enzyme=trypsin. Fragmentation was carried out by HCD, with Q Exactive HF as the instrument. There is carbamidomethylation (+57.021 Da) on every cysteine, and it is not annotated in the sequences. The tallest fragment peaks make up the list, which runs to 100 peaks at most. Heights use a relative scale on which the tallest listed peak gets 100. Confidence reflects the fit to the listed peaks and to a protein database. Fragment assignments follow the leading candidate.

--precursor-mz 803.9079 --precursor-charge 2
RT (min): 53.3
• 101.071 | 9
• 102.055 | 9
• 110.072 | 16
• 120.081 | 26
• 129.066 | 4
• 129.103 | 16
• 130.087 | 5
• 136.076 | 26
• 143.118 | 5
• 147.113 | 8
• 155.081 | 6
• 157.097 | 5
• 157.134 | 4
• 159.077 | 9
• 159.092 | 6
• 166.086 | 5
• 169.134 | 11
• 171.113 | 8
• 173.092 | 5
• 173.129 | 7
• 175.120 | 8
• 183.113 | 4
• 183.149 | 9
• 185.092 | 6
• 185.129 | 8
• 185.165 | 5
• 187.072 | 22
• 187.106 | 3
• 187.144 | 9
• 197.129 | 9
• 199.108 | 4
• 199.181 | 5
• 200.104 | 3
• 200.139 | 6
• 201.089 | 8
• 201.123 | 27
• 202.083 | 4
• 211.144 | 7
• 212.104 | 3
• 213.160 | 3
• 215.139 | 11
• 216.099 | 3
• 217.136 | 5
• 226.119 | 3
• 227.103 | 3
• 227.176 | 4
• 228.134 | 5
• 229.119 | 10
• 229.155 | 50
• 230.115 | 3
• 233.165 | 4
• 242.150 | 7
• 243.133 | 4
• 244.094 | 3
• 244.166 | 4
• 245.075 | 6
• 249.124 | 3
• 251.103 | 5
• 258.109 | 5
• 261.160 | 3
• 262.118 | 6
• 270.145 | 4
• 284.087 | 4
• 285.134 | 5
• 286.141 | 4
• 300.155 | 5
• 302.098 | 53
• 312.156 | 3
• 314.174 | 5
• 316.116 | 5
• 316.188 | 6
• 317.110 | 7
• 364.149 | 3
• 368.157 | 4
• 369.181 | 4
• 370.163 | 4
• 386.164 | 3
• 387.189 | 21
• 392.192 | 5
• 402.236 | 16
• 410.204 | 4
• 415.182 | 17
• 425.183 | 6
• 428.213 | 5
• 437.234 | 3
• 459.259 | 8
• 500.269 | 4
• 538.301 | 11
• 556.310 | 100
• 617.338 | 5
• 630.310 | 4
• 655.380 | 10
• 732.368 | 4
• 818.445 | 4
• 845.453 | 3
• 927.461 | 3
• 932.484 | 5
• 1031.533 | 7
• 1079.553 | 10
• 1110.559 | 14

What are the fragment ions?
147.113 y1 +K | 402.236 y4 +PGT | 459.259 y5 +G | 556.310 y6 +P | 655.380 y7 +V | 818.445 y8 +Y | 932.484 y9 +N | 1079.553 y10 +F | 187.072 b2 +GE | 302.098 b3 +D | 415.182 b4 +I | 129.103 y1-H2O | 130.087 y1-NH3 | 538.301 y6-H2O | 284.087 b3-H2O | 159.077 a2 | 387.189 a4 | 212.104 int GPG | 410.204 int PGPGT | 425.183 int FNY | 102.055 Imm-E | 120.081 Imm-F | 136.076 Imm-Y

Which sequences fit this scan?
GEDIIFNYVPGPGTK (99%)

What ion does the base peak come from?
Identity of m/z 556.310: y6 - the last 6 residues (PGPGTK), charge 1+.

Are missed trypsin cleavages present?
No missed sites.

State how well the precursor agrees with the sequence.
The computed m/z is 803.9092; the error is therefore -1.6 ppm.